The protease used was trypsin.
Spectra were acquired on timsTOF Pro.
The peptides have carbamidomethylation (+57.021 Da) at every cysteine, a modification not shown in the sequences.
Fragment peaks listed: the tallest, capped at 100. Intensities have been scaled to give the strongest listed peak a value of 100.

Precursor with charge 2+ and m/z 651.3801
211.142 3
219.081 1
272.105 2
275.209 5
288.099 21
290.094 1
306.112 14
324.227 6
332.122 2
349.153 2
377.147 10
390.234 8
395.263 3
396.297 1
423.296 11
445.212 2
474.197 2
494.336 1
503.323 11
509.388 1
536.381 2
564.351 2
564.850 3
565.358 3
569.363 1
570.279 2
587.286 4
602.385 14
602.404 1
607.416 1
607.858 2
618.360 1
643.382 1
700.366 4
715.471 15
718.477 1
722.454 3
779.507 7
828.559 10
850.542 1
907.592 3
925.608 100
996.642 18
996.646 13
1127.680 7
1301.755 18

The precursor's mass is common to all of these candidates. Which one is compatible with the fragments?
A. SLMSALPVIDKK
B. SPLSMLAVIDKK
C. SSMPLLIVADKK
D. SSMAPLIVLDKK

Best fit: D

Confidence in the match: firm
Fragment matches: {"211.142": "int PL", "219.081": "int SM", "275.209": "y2", "288.099": "b3-H2O", "306.112": "b3", "324.227": "int PLI", "349.153": "a4", "377.147": "b4", "390.234": "y3", "395.263": "int APLI", "423.296": "int PLIV", "474.197": "b5", "503.323": "y4", "536.381": "int PLIVL", "564.351": "y10++", "587.286": "b6", "602.385": "y5", "607.858": "y11++", "700.366": "b7", "715.471": "y6", "828.559": "y7", "907.592": "y8-H2O", "925.608": "y8", "996.646": "y9", "1127.680": "y10", "1301.755": "prec"}